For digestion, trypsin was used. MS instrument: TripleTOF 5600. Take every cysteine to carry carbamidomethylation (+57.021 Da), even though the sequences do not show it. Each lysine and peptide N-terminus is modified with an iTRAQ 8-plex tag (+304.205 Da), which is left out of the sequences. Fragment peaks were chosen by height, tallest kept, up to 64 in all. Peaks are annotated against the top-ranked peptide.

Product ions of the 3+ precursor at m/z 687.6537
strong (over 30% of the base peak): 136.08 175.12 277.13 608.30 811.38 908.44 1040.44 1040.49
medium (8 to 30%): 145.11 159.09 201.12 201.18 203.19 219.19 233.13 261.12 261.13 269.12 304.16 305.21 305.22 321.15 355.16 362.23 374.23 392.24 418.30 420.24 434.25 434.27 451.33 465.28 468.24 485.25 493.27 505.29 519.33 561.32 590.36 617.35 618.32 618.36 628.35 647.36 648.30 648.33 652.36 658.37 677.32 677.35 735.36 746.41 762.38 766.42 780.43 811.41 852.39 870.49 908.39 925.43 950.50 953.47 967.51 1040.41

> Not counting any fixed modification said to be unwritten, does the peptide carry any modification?
No, nothing to report.

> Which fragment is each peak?
imm Y at 136.08; y1 at 175.12; y2-17 at 321.15; b1 at 362.23; a2 at 465.28; y3 at 485.25; b2 at 493.27; b3 at 608.30; b4-18 at 677.32; y5 at 811.38; y6 at 908.44; b6 at 925.43; b7 at 1040.44

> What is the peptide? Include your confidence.
GMDSTEDIPYYFYR
Probability: 99%
Not ruled out: none

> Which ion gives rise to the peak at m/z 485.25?
What appears at m/z 485.25 is y3, namely the last 3 residues (FYR), charge 1+.